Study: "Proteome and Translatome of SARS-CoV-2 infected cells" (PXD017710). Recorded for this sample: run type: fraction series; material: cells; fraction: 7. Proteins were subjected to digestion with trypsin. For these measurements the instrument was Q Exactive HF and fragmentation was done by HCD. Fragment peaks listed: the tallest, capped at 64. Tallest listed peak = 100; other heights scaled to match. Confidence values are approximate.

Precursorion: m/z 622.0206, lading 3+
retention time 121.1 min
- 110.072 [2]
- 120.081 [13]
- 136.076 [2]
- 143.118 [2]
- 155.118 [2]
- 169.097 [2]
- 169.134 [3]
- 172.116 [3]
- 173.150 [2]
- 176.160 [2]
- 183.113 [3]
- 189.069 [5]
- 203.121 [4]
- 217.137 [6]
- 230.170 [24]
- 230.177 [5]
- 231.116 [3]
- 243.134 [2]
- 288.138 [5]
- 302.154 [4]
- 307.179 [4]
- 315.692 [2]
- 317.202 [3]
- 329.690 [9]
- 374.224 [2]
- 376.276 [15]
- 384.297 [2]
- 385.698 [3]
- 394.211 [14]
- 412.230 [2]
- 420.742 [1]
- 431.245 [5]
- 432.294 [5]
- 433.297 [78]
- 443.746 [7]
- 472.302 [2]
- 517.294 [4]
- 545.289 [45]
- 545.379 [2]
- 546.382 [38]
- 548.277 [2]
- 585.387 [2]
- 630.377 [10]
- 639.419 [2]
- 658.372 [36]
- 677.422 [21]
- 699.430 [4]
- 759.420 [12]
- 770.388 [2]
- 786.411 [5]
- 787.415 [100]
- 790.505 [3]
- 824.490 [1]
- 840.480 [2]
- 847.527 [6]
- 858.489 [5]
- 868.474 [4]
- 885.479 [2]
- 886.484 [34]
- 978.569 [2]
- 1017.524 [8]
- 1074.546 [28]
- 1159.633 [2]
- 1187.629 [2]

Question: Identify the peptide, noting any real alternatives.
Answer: (+229.16)-SGGNLEVMGLMLGK(+229.16) (0.99)

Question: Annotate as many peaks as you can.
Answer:
376.28: y1
433.30: y2
546.38: y3
677.42: y4
790.51: y5
847.53: y6
978.57: y7
317.20: b1
374.22: b2
431.25: b3
545.29: b4
658.37: b5
787.42: b6
886.48: b7
1017.52: b8
1074.55: b9
1187.63: b10
770.39: b6-NH3
868.47: b7-H2O
517.29: a4
630.38: a5
759.42: a6
858.49: a7
1159.63: a10
189.07: int. MG
203.12: int. VM-CO
231.12: int. VM
243.13: int. LE
288.14: int. VMG
302.15: int. MGL
230.17: intact tag

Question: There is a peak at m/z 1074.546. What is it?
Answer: At m/z 1074.546: b9, corresponding to the first 9 residues (SGGNLEVMG), charge 1+.

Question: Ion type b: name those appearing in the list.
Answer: b1, b2, b3, b4, b5, b6, b7, b8, b9 and b10.